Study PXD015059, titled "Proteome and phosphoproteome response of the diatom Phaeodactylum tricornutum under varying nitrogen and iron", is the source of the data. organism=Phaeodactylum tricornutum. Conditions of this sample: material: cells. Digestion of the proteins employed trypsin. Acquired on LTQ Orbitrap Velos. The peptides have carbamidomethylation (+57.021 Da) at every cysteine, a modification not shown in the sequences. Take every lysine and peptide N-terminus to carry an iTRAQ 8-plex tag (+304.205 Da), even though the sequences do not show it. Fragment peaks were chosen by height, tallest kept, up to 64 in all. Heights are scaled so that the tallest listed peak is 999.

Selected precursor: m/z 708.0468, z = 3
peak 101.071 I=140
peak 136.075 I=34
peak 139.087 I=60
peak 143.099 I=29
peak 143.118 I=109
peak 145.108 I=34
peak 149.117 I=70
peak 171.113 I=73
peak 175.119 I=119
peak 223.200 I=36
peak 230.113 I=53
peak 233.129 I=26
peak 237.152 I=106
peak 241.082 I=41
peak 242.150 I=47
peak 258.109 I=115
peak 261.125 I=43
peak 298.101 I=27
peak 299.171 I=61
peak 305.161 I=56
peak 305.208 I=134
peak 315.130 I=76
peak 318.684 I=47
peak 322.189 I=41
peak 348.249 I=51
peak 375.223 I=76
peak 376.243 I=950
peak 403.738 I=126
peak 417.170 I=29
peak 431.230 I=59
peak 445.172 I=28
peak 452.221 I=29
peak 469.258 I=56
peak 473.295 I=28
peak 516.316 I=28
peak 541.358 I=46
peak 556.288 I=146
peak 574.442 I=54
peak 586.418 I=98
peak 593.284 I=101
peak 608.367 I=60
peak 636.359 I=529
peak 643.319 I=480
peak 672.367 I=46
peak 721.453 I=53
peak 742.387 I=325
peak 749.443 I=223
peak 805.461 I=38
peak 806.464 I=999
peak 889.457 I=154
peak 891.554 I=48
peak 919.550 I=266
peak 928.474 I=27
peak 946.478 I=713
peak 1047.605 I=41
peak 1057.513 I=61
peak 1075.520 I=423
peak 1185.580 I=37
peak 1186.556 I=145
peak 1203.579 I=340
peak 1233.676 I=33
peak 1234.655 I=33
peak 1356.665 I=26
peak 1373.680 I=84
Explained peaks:
* 175.119 = y(1)
* 322.189 = y(2)
* 469.258 = y(3)
* 556.288 = y(4)
* 643.319 = y(5)
* 742.387 = y(6)
* 889.457 = y(7)
* 946.478 = y(8)
* 1075.520 = y(9)
* 1203.579 = y(10)
* 1373.680 = y(12)
* 473.295 = b(2)
* 636.359 = b(3)
* 749.443 = b(4)
* 806.464 = b(5)
* 919.550 = b(6)
* 1047.605 = b(7)
* 1233.676 = b(9)
* 305.161 = y(2)-17
* 928.474 = y(8)-18
* 1057.513 = y(9)-18
* 1185.580 = y(10)-18
* 1186.556 = y(10)-17
* 593.284 = y(10)-18^2
* 1356.665 = y(12)-17
* 348.249 = a(1)
* 608.367 = a(3)
* 721.453 = a(4)
* 891.554 = a(6)
* 143.118 = internal LG-28
* 171.113 = internal LG
* 230.113 = internal QE-28
* 233.129 = internal PY-28
* 242.150 = internal IQ
* 258.109 = internal QE
* 261.125 = internal PY
* 299.171 = internal GIQ
* 315.130 = internal QEG
* 431.230 = internal PYLG
* 672.367 = internal PYLGIQ
* 101.071 = imm(Q)
* 136.075 = imm(Y)
Match: APYLGIQEGFVSSFFR
Assignment confidence: almost certain
Chemical formula: C94[13C]7H148N23[15N]O26
Mass error: -0.8 ppm
Intensity explained: 76%
Bonds covered: 14 of 15
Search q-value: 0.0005
From protein: Uncharacterized protein (PTTT1_LOCUS31259, A0A8J9SQ49)
Residues: 128-143
Neutral mass: 2121.119 Da